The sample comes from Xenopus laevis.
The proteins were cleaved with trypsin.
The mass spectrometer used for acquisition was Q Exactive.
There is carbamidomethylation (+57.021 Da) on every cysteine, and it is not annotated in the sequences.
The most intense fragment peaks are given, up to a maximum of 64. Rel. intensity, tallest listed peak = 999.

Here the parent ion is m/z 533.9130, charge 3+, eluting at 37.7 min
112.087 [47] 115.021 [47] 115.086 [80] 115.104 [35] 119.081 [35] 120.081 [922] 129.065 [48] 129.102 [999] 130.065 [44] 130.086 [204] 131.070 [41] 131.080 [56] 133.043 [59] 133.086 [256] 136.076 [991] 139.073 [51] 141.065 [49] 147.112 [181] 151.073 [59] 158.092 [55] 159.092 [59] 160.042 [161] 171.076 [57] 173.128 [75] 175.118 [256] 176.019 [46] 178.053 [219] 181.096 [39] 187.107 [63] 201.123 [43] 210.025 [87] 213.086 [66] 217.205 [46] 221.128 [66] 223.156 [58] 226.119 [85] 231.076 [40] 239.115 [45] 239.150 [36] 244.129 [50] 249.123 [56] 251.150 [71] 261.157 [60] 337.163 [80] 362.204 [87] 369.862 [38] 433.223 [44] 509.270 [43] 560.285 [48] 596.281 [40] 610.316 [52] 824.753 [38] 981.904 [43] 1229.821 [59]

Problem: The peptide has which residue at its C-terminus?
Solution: K = lysine.

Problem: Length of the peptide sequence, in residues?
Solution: The peptide has 13 residues.

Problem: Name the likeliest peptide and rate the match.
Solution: QAHIYMDMTFTNK
Reliability: very high, 99%

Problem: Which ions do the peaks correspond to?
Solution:
147.112  y1
261.157  y2
131.080  y2(2+)
362.204  y3
509.270  y4
610.316  y5
337.163  b3
129.102  y1-H2O
130.086  y1-NH3
244.129  y2-NH3
433.223  b4-NH3
596.281  b5-NH3
221.128  internal TF-CO
223.156  internal HI-CO
249.123  internal TF
251.150  internal HI
120.081  imm. F
136.076  imm. Y

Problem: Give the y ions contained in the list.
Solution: y1, y2, y3, y4 and y5.

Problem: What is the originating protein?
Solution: AP complex subunit beta (ap2b1.S, A0A8J1ME92), residues 754 to 766.